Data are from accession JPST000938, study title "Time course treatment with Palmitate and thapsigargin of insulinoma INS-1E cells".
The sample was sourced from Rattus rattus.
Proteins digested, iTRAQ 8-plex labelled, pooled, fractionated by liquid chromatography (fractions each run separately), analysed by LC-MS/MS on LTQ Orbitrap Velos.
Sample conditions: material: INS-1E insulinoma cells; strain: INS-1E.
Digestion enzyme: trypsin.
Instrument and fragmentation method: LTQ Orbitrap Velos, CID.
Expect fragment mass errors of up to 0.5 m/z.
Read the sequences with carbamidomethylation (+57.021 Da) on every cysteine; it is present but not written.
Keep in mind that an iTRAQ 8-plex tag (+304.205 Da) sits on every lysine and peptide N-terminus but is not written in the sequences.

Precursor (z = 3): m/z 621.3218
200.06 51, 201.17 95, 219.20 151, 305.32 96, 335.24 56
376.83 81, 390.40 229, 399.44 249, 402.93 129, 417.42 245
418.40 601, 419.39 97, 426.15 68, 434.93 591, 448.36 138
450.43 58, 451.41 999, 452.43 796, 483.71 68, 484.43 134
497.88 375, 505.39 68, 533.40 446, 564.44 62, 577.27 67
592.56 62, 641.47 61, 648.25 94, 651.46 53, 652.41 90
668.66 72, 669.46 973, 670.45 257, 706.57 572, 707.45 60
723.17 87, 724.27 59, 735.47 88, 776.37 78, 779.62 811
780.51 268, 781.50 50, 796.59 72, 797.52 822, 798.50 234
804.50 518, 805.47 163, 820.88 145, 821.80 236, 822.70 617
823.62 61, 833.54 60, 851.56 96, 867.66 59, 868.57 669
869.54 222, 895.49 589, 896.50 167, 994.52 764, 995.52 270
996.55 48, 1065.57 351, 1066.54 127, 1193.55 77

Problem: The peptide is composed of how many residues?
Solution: 10 amino acid residues.

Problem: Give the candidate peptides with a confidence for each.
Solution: ISDDCVAQW[Dioxidation]K 0.90

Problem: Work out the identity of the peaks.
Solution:
335.24	y2 2+
390.40	a1
399.44	y3 2+
418.40	b1
419.39	b1 isotope
434.93	y4 2+
448.36	b5 2+
451.41	y1
484.43	y5 2+
497.88	b6 2+
505.39	b2
533.40	b7 2+
564.44	y6 2+
592.56	a3
651.46	y2-H2O
652.41	y2-NH3
669.46	y2
670.45	y2 isotope
706.57	b9 2+
723.17	y9 2+
735.47	b4
797.52	y3
798.50	y3 isotope
851.56	y4-NH3
868.57	y4
869.54	y4 isotope
895.49	b5
896.50	b5 isotope
994.52	b6
995.52	b6 isotope
1065.57	b7
1066.54	b7 isotope
1193.55	b8

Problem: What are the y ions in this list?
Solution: y1, y2, y3, y4, y5, y6 and y9.

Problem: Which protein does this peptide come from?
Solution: Tyrosine--tRNA ligase, cytoplasmic (Yars1, Q4KM49, Rattus norvegicus), residues 497 to 506.

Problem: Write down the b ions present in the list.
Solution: b1, b2, b4, b5, b6, b7, b8 and b9.